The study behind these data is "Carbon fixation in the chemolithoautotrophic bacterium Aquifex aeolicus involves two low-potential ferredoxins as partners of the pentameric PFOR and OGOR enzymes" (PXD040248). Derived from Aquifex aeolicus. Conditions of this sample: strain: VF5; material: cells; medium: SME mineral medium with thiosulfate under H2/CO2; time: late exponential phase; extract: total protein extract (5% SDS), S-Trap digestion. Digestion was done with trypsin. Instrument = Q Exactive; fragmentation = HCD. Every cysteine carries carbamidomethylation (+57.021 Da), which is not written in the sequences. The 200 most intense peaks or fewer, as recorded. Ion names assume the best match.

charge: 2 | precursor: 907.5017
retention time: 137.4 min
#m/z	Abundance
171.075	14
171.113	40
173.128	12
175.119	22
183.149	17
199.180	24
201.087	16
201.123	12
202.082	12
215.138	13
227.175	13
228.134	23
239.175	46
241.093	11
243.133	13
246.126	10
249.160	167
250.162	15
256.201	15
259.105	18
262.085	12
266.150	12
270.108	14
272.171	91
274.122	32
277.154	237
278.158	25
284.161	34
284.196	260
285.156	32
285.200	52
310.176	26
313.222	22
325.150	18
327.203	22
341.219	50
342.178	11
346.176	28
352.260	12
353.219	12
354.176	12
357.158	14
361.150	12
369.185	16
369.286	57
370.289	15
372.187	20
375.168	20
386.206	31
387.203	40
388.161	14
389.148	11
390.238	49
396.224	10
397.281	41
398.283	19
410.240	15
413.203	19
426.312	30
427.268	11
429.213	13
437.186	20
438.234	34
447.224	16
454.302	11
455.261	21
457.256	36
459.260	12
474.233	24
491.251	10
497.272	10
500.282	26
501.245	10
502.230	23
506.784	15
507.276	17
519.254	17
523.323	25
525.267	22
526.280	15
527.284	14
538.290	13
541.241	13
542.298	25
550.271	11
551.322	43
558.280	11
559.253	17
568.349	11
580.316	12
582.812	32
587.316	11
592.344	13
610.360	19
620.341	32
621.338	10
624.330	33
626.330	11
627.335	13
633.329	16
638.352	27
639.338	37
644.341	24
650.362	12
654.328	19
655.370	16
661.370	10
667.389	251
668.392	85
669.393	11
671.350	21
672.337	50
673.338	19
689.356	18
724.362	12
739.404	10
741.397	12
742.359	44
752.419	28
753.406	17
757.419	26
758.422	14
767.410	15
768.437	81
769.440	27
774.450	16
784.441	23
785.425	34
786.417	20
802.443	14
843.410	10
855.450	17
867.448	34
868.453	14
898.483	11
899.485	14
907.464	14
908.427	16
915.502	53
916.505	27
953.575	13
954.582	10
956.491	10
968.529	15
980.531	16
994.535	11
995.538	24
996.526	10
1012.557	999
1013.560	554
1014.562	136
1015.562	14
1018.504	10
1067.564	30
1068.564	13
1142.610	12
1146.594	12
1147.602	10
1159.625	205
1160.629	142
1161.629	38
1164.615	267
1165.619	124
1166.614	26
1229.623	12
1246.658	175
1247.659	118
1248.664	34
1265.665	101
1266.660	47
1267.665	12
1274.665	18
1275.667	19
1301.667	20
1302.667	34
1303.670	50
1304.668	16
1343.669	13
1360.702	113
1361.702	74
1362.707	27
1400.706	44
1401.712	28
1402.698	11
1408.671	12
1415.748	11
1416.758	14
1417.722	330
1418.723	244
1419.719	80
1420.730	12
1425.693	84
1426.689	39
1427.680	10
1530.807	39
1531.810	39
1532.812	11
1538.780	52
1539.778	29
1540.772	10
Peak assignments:
| m/z | ion |
|---|---|
| 175.119 | y1 |
| 272.171 | y2 |
| 457.256 | y4 |
| 667.389 | y6 |
| 768.437 | y7 |
| 915.502 | y8 |
| 1012.557 | y9 |
| 506.784 | y9²⁺ |
| 1159.625 | y10 |
| 580.316 | y10²⁺ |
| 1246.658 | y11 |
| 1360.702 | y12 |
| 1417.722 | y13 |
| 1530.807 | y14 |
| 171.113 | b2 |
| 284.196 | b3 |
| 397.281 | b4 |
| 454.302 | b5 |
| 568.349 | b6 |
| 802.443 | b8 |
| 369.185 | y3-NH3 |
| 650.362 | y6-NH3 |
| 995.538 | y9-NH3 |
| 1142.610 | y10-NH3 |
| 1229.623 | y11-NH3 |
| 1343.669 | y12-NH3 |
| 672.337 | y12-NH3²⁺ |
| 1400.706 | y13-NH3 |
| 551.322 | b6-NH3 |
| 638.352 | b7-NH3 |
| 784.441 | b8-H2O |
| 785.425 | b8-NH3 |
| 256.201 | a3 |
| 369.286 | a4 |
| 774.450 | a8 |
| 199.180 | II-CO internal |
| 202.082 | NS internal |
| 227.175 | II internal |
| 241.093 | GNS-H2O internal |
| 259.105 | GNS internal |
| 285.156 | IGN internal |
| 341.219 | GIIG internal |
| 346.176 | PFT internal |
| 372.187 | IGNS internal |
| 396.224 | PIAN internal |
| 459.260 | FTPI internal |
| 285.200 | b3 isotope |
| 370.289 | a4 isotope |
| 398.283 | b4 isotope |
| 668.392 | y6 isotope |
| 669.393 | y6 2nd isotope |
| 769.440 | y7 isotope |
| 916.505 | y8 isotope |
| 1013.560 | y9 isotope |
| 1014.562 | y9 2nd isotope |
| 1015.562 | y9 3rd isotope |
| 1160.629 | y10 isotope |
| 1161.629 | y10 2nd isotope |
| 1247.659 | y11 isotope |
| 1248.664 | y11 2nd isotope |
| 1361.702 | y12 isotope |
| 1362.707 | y12 2nd isotope |
| 1401.712 | y13-NH3 isotope |
| 1418.723 | y13 isotope |
| 1419.719 | y13 2nd isotope |
| 1420.730 | y13 3rd isotope |
| 1531.810 | y14 isotope |
| 1532.812 | y14 2nd isotope |
Candidate: LGIIGNSFPFTPIANPR
Confidence: 99%
Alternative assignments: none close
Modified residues: none
Theoretical neutral mass: 1812.9887 Da
Intensity explained: 61%
Cleavages seen: 13 of 16
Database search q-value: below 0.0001
Order taken from the database: L1-G2, P12-I13, A14-N15
Apparently also in the isolation window: IYLCTPSLDLTDIYK, 2+, precursor 907.96. Ions: b2 277.154, y2 310.176, b3 390.238, y4 538.290, b4 550.271, y5 639.338, y6 752.419, y7 867.448, y8 980.531, y9 1067.564, y10 1164.615, y11 1265.665, y12 1425.693, y13 1538.780